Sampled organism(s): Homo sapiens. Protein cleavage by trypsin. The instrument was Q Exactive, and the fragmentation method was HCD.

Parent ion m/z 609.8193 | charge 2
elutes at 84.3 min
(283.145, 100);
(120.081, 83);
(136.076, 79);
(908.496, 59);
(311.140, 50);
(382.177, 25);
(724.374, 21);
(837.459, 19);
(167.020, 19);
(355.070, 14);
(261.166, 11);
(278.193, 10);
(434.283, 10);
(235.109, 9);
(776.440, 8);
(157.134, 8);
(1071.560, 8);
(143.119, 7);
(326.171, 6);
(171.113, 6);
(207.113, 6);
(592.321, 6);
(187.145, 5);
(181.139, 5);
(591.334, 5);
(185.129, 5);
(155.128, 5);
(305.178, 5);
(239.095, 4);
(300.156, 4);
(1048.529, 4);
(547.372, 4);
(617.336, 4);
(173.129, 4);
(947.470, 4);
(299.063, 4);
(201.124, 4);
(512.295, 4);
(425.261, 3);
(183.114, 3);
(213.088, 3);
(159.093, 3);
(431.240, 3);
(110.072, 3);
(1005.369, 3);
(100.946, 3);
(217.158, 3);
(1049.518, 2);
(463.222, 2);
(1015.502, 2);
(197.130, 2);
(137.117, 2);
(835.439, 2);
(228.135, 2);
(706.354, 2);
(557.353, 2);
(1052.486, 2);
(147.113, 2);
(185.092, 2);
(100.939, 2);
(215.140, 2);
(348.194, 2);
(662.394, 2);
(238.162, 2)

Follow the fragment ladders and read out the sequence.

The precursor appears at m/z 609.8193 with charge 2+; its neutral mass is 1217.624 Da.

Beginning at water plus a proton (19.018), read the y ions from the C-terminus:
y1 181.139: +162.121 = R(+6.02)
y2 278.193: +97.054 = P
y3 425.261: +147.068 = F
y4 512.295: +87.034 = S
y6 724.374: +212.079 = possibly D + P
y7 837.459: +113.085 = L/I
y8 908.496: +71.037 = A
y9 1071.560: +163.064 = Y
Last y ion to whole peptide (MH+): 147.07 = F

Reading from the N-terminal end, the b series starts at a proton (1.007):
b2 311.140: +310.133 = possibly F + Y
b3 382.177: +71.037 = A

What the steps support is FYAL<gap 212.079>SFPR[Label:13C(6)]; they leave the rest open. L = Leu or Ile.

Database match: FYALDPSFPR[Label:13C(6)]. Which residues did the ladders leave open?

The gap of 212.079 is DP, calculated 212.080.
Its calculated mass is 1217.618 Da, and the precursor gives 1217.624.

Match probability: 0.99
What each peak is: 181.139 y1, 278.193 y2, 425.261 y3, 512.295 y4, 305.178 y5 2+, 724.374 y6, 837.459 y7, 908.496 y8, 1071.560 y9, 311.140 b2, 382.177 b3, 261.166 y2-NH3, 591.334 y5-H2O, 592.321 y5-NH3, 283.145 a2, 157.134 internal AL-CO, 185.092 internal PS, 185.129 internal AL, 207.113 internal YA-CO, 213.088 internal DP, 235.109 internal YA, 300.156 internal ALD, 326.171 internal LDP, 348.194 internal YAL, 463.222 internal YALD, 120.081 immonium F, 136.076 immonium Y